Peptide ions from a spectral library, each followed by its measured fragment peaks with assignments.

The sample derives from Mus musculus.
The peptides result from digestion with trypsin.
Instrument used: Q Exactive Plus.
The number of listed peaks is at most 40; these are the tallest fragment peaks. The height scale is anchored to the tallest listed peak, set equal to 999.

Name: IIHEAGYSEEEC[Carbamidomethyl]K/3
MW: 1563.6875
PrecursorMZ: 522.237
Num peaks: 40
110.071 393 immonium H
129.102 417 y1-H2O
130.086 172 y1-NH3
133.043 176 immonium C(cam)
136.075 999 immonium Y
147.112 250 y1
175.119 179
179.117 138
189.087 205 internal-SE-CO
199.181 126 a2
217.081 162 internal-SE
233.128 212
241.081 113
261.124 84
267.109 203 internal-HE
272.171 83
307.143 531 y2
364.234 214 b3
365.181 82
392.699 112 b7(2+)
395.165 133 internal-HEAG
418.174 181 y3-H2O
436.186 153 y3
471.265 102
493.276 127 b4
508.251 113
536.246 85
547.217 229 y4-H2O
564.313 110 b5
565.227 435 y4
621.332 455 b6
676.262 172 y5-H2O
687.340 111
694.270 275 y5
735.346 139
736.347 251
756.401 113 a7
767.388 96
781.302 414 y6
784.395 573 b7
Estimated probability: 0.99

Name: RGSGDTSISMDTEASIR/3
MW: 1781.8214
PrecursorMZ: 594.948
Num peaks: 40
129.102 771
136.076 133
143.118 211
171.113 351
175.119 194 y1
177.102 297
205.097 382
233.165 152
242.186 190
247.128 313
258.145 605
273.159 272
292.128 229
297.155 164
315.166 211
331.140 567
349.150 275
360.192 329
391.182 314
416.228 351
417.215 355
434.239 999
444.224 312
446.271 276 y4
462.234 361
473.210 164 b5
575.318 143 y5
631.314 282
643.280 285 b7-H2O
661.289 494 b7
676.362 376 y6
746.380 225 a8
774.373 319 b8
791.388 467 y7
834.394 380
843.393 184 b9-H2O
861.403 163 b9
922.429 170 y8
947.477 660
1009.457 356 y9
Estimated probability: 0.99